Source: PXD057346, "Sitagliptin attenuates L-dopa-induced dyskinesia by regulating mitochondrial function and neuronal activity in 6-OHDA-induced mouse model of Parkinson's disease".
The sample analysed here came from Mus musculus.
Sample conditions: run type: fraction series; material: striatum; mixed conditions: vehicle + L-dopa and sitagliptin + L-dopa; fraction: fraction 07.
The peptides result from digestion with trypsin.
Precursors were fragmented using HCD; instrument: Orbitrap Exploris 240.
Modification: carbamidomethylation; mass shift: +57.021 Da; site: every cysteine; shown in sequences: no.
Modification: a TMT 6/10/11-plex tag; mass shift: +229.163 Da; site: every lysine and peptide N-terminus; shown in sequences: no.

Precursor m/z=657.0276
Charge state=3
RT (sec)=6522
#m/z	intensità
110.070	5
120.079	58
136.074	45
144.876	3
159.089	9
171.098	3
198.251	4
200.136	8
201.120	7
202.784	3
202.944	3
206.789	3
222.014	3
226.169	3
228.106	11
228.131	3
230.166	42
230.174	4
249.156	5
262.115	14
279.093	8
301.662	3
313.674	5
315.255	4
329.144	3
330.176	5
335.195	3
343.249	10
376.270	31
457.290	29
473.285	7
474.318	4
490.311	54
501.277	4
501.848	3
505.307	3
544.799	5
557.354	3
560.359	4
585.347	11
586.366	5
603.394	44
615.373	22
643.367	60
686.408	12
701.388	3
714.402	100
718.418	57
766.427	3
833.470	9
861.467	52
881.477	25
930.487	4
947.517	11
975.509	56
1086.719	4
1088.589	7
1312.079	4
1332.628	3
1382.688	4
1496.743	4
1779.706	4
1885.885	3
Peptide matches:
- LNWAFNLYDLNK (confidence 75%)
- LNWAFNLYDINK (confidence 20%)
Measured neutral mass: 1968.061 Da
Ions assigned for the leading candidate:
120.079,imm. F
136.074,imm. Y
159.089,imm. W
200.136,internal NL-CO
228.131,internal NL
230.166,intact tag
262.115,internal FN
279.093,internal YD
315.255,a1
343.249,b1
376.270,y1
457.290,b2
473.285,y2-NH3
490.311,y2
586.366,y3-NH3
603.394,y3
615.373,a3
643.367,b3
686.408,a4
701.388,y4-NH3
714.402,b4
718.418,y4
833.470,a5
861.467,b5
881.477,y5
947.517,a6
975.509,b6
1088.589,b7